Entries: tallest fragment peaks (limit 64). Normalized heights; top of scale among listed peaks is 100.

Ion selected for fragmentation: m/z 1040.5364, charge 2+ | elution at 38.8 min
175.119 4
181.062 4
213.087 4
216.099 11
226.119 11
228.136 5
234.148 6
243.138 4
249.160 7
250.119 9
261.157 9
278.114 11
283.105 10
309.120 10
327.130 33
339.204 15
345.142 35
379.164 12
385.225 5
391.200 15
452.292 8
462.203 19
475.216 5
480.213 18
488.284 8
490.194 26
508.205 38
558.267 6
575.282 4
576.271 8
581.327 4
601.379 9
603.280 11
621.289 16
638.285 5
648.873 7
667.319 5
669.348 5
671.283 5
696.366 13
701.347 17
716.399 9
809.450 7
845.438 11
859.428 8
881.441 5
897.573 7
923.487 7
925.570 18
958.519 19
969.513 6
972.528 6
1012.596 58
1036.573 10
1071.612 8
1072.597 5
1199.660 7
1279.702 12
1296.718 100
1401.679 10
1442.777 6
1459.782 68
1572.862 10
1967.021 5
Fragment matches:
y2+ +NK 261.157
y4+ +NI 488.284
y6+ +DI 716.399
y7+ +E 845.438
y8+ +I 958.519
y9+ +I 1071.612
y10+ +Q 1199.660
y11+ +P 1296.718
y11++ 648.873
y12+ +Y 1459.782
y13+ +I 1572.862
b3+ +ETN 345.142
b4+ +Y 508.205
b5+ +I 621.289
y11-NH3+ 1279.702
y12-NH3+ 1442.777
b2-H2O+ 213.087
b3-H2O+ 327.130
b4-H2O+ 490.194
b5-H2O+ 603.280
a4+ 480.213
int TN 216.099
int PQ 226.119
int IN 228.136
int NY-CO 250.119
int NY 278.114
int PQI 339.204
int TNY 379.164
int NYI 391.200
int PQII 452.292
int PQIIE 581.327
Possible peptides:
* ETNYIYPQIIEDININK (99%)
Modified residues: none
Calculated mass: 2079.0524 Da
Error: +2.8 ppm
Explained intensity: 65%
Backbone bonds with an ion: 11 of 16
Residues whose order the peaks leave open: E1-N3, D12-I13, N14-I15, N16-K17

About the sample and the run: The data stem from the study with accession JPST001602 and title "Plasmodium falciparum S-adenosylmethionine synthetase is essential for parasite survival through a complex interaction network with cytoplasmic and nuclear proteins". Conditions of this sample: organism: Plasmodium falciparum; strain: NF54; extract: streptavidin pull-down of biotinylated proteins; method: nanoLC-MS/MS Orbitrap Exploris 480 DDA positive mode. Proteolysis was carried out with trypsin. MS2 fragmentation method: HCD.